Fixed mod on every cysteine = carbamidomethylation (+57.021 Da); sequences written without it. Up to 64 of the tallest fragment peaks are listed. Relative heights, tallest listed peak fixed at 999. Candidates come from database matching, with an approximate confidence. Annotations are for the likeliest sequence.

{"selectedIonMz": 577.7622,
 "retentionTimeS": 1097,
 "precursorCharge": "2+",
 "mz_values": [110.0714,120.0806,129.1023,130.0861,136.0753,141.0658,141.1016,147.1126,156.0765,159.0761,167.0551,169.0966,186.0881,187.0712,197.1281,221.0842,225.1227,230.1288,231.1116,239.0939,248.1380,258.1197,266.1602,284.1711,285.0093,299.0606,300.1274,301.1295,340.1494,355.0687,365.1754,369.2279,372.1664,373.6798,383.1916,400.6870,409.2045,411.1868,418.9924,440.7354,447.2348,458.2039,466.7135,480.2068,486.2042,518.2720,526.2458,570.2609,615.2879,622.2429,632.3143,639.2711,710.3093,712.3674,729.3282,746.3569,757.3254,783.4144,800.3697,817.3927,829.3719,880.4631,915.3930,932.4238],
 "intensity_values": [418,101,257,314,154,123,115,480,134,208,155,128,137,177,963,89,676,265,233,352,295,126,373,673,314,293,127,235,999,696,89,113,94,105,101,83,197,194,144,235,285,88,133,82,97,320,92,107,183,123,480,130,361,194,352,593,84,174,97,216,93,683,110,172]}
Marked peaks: y1 at 147.1126, y4 at 526.2458, y6 at 829.3719, y1-H2O at 129.1023, y1-NH3 at 130.0861, imm(Y) at 136.0753
Potential peptides: {"NPNW[+15.9949]TSYEK": "low, 40%"}

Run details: Proteins were proteolysed with trypsin. The instrument in this experiment was Q Exactive; ions were fragmented by HCD.